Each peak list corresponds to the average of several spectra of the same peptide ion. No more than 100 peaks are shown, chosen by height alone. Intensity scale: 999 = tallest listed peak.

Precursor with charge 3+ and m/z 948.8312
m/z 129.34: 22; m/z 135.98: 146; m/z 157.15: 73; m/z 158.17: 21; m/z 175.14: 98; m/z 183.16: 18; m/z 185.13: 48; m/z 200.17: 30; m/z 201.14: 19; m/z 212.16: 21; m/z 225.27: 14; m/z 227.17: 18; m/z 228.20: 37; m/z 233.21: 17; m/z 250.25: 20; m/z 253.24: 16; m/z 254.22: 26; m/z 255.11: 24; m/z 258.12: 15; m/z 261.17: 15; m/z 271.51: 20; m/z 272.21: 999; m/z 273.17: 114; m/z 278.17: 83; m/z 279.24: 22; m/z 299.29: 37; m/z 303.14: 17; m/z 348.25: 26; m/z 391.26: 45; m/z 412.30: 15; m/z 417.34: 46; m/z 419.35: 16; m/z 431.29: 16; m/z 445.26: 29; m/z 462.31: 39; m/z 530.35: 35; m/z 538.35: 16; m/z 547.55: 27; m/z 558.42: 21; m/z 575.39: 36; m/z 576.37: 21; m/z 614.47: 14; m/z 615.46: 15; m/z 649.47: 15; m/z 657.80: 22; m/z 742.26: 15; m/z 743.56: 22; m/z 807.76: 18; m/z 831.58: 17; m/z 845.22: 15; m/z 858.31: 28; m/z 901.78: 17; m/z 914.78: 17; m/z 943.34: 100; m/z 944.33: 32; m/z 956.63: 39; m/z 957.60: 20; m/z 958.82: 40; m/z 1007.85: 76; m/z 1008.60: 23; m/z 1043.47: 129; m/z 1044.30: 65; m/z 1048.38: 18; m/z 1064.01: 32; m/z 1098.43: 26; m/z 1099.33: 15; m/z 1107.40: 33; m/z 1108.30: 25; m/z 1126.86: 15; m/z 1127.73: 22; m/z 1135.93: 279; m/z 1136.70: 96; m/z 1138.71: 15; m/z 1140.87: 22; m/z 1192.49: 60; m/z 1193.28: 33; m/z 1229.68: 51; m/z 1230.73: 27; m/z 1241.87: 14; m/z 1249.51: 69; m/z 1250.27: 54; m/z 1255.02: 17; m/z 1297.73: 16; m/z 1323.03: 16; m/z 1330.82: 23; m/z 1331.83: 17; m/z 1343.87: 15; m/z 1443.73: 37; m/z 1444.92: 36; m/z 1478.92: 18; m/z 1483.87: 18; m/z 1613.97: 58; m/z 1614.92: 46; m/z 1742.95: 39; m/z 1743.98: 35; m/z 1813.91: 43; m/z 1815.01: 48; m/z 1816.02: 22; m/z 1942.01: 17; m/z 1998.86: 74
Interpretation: ALYNLGQAEGLTIWSPNVNIFRDPR
Probability: 0.99
Chemical formula: C129H198N36O37; Matched intensity: 50%; Residues the ladder does not order: A1-L2, E9-T12, I13-R22
Peak identities:
  135.98 Y immonium
  175.14 y1
  185.13 b2
  254.22 y2-H2O
  272.21 y2
  348.25 b3
  445.26 b4-NH3
  462.31 b4
  558.42 b5-NH3
  575.39 b5
  1007.85 y17++
  1043.47 y18++
  1107.40 y19++
  1135.93 y20++
  1192.49 y21++
  1229.68 b22++
  1249.51 y22++
  1330.82 y23++
  1613.97 y13
  1614.92 y13 M+1

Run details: Sample origin: Zea mays. Fragmented using HCD. Expect fragment mass errors of up to 0.5 m/z.